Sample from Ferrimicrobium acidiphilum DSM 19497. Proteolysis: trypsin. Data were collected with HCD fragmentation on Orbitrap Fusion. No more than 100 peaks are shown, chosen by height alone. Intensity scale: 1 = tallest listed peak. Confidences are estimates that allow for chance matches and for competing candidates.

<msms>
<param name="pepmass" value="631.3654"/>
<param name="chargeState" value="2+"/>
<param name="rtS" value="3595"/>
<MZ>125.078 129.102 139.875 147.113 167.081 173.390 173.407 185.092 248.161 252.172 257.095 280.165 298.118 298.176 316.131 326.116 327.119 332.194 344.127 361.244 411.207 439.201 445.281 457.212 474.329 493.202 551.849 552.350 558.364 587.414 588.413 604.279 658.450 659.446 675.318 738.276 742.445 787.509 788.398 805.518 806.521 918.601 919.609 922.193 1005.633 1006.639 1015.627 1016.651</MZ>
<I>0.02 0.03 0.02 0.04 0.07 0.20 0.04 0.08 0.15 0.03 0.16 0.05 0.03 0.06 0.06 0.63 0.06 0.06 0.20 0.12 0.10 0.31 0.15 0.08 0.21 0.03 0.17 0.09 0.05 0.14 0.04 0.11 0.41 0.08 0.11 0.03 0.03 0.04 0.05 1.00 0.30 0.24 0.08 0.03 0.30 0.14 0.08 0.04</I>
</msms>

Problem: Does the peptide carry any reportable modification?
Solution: Yes, the peptide bears formylation on the N-terminus.

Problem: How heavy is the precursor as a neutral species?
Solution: Using (m/z − 1.00728) × 2, the mass is 1260.716 Da.

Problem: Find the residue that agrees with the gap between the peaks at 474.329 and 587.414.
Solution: The step is 113.085; leucine or isoleucine (L/I) has residue mass 113.084 and matches it.

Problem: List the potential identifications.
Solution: [Formyl]-MPSLFAILLTK
ID confidence: 0.90

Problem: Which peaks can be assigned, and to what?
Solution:
129.102 y1-H2O
147.113 y1
167.081 int. PS-H2O
185.092 int. PS
248.161 y2
257.095 b2
280.165 int. PSL-H2O
298.176 int. PSL
316.131 a3
326.116 b3-H2O
327.119 b3-H2O isotope
332.194 int. LFA
344.127 b3
361.244 y3
439.201 b4-H2O
445.281 int. LFAI
457.212 b4
474.329 y4
551.849 y10 2+
552.350 y10 2+ isotope
587.414 y5
588.413 y5 isotope
604.279 b5
658.450 y6
675.318 b6
787.509 y7-H2O
788.398 b7
805.518 y7
806.521 y7 isotope
918.601 y8
919.609 y8 isotope
1005.633 y9
1006.639 y9 isotope

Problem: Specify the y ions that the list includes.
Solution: y1, y2, y3, y4, y5, y6, y7, y8, y9 and y10.

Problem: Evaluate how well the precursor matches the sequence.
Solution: Theoretical m/z 631.3649; mass error +0.8 ppm.